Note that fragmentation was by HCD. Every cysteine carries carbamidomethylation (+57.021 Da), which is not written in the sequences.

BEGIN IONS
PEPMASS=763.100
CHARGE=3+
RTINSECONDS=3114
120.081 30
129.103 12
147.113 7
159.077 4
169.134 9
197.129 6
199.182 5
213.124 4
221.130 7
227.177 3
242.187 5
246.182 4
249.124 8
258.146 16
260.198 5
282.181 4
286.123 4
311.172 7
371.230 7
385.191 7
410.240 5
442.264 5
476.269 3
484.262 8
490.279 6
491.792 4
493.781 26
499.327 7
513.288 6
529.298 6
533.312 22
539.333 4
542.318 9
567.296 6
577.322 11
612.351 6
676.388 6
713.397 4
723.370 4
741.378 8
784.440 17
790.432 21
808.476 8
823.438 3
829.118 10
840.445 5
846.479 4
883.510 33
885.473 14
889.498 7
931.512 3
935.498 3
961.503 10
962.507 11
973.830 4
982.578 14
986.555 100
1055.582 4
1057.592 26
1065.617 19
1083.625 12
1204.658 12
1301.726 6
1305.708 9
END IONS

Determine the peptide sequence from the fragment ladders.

The precursor is at m/z 763.100, its charge is 3+, and its neutral mass is 2286.278 Da.

y series, C-terminal end first, starting from the mass of water plus a proton (19.018):
y1 147.113: +128.095 = K
y2 246.182: +99.069 = V
y4 476.269: +230.087 = perhaps E + T (order unknown)
y5 577.322: +101.053 = T
y6 676.388: +99.066 = V
y7 790.432: +114.044 = N
y8 889.498: +99.066 = V
y9 986.555: +97.057 = P
y10 1057.592: +71.037 = A
y11 1204.658: +147.066 = F
y12 1305.708: +101.050 = T
What remains between the final y ion and the whole peptide (MH+)? 981.58 = a stretch of undetermined residues

b ladder (N-terminus first), start = proton (1.007):
b2 159.077: +158.070 = perhaps A + S, or G + T (order unknown)
b3 258.146: +99.069 = V
b4 371.230: +113.084 = L/I
b5 499.327: +128.097 = K
b ion 784.440: +285.113 = a stretch of undetermined residues
b ion 883.510: +99.070 = V
b ion 982.578: +99.068 = V
b ion 1083.625: +101.047 = T
b ion 1301.726: +218.101 = perhaps A + F (order unknown)

These singly charged ions give only part of the sequence: <gap 158.070>VLK<gap 285.113>VVTFAPVNVT<gap 230.087>VK. Mass does not tell L from I, so L stands for either.

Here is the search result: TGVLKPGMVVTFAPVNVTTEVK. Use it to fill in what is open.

- TG: calculated 158.069, observed 158.070
- PGM: calculated 285.115, observed 285.113
- TE: calculated 230.090, observed 230.087
Whole peptide: calculated 2286.266 Da, measured 2286.278.

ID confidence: 99%
Identified fragments: 147.11 y1+; 246.18 y2+; 476.27 y4+; 577.32 y5+; 676.39 y6+; 790.43 y7+; 889.50 y8+; 986.56 y9+; 493.78 y9++; 1057.59 y10+; 529.30 y10++; 1204.66 y11+; 1305.71 y12+; 159.08 b2+; 258.15 b3+; 371.23 b4+; 499.33 b5+; 784.44 b8+; 883.51 b9+; 982.58 b10+; 491.79 b10++; 1083.63 b11+; 542.32 b11++; 1301.73 b13+; 129.10 y1-H2O+; 1065.62 b11-H2O+; 533.31 b11-H2O++; 169.13 internal PV-CO; 197.13 internal PV; 221.13 internal TF-CO; 242.19 internal LK; 249.12 internal TF; 286.12 internal PGM; 311.17 internal PVN; 385.19 internal PGMV; 410.24 internal PVNV; 484.26 internal PGMVV; 120.08 immonium F